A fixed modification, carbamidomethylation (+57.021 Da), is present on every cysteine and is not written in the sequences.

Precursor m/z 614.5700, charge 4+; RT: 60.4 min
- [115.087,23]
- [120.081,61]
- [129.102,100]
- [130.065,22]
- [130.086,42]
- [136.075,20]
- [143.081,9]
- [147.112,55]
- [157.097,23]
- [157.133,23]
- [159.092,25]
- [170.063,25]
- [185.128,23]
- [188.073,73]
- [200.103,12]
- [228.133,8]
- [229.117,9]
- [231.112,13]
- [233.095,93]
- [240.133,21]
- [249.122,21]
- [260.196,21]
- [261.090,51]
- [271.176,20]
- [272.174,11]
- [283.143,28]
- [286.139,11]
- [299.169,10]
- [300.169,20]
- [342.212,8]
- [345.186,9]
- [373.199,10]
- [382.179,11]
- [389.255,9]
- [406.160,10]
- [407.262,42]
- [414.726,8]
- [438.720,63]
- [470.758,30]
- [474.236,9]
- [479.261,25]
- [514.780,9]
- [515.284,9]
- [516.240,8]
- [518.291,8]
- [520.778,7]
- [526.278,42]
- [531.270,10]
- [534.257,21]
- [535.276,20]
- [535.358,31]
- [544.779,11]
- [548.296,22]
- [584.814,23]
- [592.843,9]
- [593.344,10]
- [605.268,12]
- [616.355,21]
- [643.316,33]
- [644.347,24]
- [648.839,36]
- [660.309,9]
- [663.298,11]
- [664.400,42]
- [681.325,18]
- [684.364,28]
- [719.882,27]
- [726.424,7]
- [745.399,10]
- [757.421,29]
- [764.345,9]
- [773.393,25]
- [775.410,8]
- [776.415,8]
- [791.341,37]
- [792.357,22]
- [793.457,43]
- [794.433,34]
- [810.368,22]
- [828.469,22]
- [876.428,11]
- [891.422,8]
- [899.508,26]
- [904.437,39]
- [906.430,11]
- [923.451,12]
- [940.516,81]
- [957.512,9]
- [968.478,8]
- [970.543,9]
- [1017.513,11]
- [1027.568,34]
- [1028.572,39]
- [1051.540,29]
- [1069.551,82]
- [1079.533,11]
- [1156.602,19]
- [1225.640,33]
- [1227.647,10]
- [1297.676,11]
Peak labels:
* 147.112 = y1
* 260.196 = y2
* 407.262 = y3
* 535.358 = y4
* 664.400 = y5
* 940.516 = y7
* 470.758 = y7^2
* 1069.551 = y8
* 535.276 = y8^2
* 584.814 = y9^2
* 1225.640 = y10
* 648.839 = y11^2
* 684.364 = y12^2
* 719.882 = y13^2
* 776.415 = y14^2
* 775.410 = y20^3
* 261.090 = b2
* 605.268 = b5
* 791.341 = b6
* 904.437 = b7
* 1017.513 = b8
* 544.779 = b9^2
* 129.102 = y1-H2O
* 130.086 = y1-NH3
* 389.255 = y3-H2O
* 1051.540 = y8-H2O
* 526.278 = y8-H2O^2
* 233.095 = a2
* 115.087 = internal AA-CO
* 143.081 = internal AA
* 157.097 = internal GV
* 157.133 = internal LA-CO
* 185.128 = internal LA
* 200.103 = internal AAG
* 228.133 = internal AGV
* 229.117 = internal VE
* 272.174 = internal WL-CO
* 286.139 = internal GVE
* 299.169 = internal AAGV
* 300.169 = internal WL
* 345.186 = internal STR
* 406.160 = internal EFE
* 518.291 = internal EKFI
* 534.257 = internal FEEK
* 120.081 = imm(F)
* 159.092 = imm(W)
Best hit: MESTRWLLAAAGVEFEEKFIK, confident
Elemental formula: C113H175N27O32S
Monoisotopic mass: 2454.2617 Da
Error: -4.4 ppm
Share of listed intensity explained: 57%
Protein's organism: Homo sapiens
Precursor neutral mass: 2454.251 Da
Order not fixed by the main ion series: S3-R5, F15-E16

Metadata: Taxonomy: Homo sapiens. Proteolysis: trypsin. Fragmentation by HCD.